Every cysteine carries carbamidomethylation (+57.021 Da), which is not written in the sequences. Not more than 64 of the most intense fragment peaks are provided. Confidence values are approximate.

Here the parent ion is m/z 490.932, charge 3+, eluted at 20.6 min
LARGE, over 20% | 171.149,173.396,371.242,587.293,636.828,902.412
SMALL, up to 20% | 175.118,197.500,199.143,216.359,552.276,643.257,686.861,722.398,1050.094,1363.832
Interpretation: VVVADGHAHVDPVR [high, 90%]
PTMs: none
Formula: C64H103N21O19
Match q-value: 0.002
Protein: Prephenate dehydratase (pheA2, A0A0D8FSG1)
Protein positions: 242-255
Species: Ferrimicrobium acidiphilum
Neutral mass: 1469.774 Da
Cleavage: one end was not made by the enzyme
Fragment matches: 171.149: a(2), 175.118: y(1), 199.143: b(2), 371.242: y(3), 587.293: y(11)++, 636.828: y(12)++, 722.398: y(6)

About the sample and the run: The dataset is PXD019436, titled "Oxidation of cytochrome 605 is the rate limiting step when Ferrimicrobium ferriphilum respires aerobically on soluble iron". The biological source of the sample is Ferrimicrobium acidiphilum DSM 19497. Recorded for this sample: run type: fraction series; strain: DSM 19497; material: cells; fraction: basic reverse phase fraction 05. The digestion used trypsin. Fragmentation: HCD; instrument: Orbitrap Fusion.